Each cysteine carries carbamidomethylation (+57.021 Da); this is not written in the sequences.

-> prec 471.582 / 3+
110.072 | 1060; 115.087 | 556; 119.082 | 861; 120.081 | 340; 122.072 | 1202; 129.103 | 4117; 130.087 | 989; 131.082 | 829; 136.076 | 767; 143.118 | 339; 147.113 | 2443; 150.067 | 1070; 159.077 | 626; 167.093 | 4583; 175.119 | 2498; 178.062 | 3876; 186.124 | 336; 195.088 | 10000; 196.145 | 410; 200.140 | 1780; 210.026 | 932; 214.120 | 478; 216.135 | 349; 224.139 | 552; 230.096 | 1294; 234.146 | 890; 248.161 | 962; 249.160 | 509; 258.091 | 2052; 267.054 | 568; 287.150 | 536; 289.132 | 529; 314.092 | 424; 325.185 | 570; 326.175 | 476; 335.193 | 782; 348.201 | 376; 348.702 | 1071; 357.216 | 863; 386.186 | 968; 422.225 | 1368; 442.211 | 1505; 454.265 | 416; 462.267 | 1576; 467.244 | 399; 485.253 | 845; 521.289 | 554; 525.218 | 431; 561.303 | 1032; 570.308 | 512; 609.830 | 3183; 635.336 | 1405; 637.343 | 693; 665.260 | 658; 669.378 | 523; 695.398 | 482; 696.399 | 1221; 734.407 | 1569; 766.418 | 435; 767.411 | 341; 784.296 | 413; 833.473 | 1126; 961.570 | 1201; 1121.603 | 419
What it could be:
1. GHPCKVVNVSTSK | 99%
Calculated monoisotopic mass: 1411.7242 Da
Explained intensity: 57%
Backbone bonds with an ion: 11 of 12
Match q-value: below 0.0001
Protein: Translation initiation factor 5A C-terminal domain-containing protein (Esi_0000_0612, D8LBS0)
Position in protein: 78-90
Species: Ectocarpus siliculosus
Measured neutral mass: 1411.724 Da
Order not fixed by the main ion series: G1-H2
Identified fragments: [(195.088, "b2"), (167.093, "a2"), (129.103, "y1-H2O"), (609.830, "y11++"), (147.113, "y1"), (258.091, "int(PC)"), (734.407, "y7"), (635.336, "y6"), (422.225, "y4"), (230.096, "int(PC-CO)"), (961.570, "y9"), (833.473, "y8"), (110.072, "H immonium"), (561.303, "y10++"), (130.087, "y1-NH3"), (386.186, "int(PCK)"), (234.146, "y2"), (485.253, "int(PCKV)"), (335.193, "y3"), (521.289, "y5"), (289.132, "int(CK)"), (214.120, "int(VN)"), (1121.603, "y10"), (216.135, "y2-H2O"), (186.124, "int(VN-CO)")]

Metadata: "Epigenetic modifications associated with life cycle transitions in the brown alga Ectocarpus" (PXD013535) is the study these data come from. Species: Ectocarpus siliculosus. The digestion used trypsin. Mass spectrometer Q Exactive HF-X, fragmentation HCD.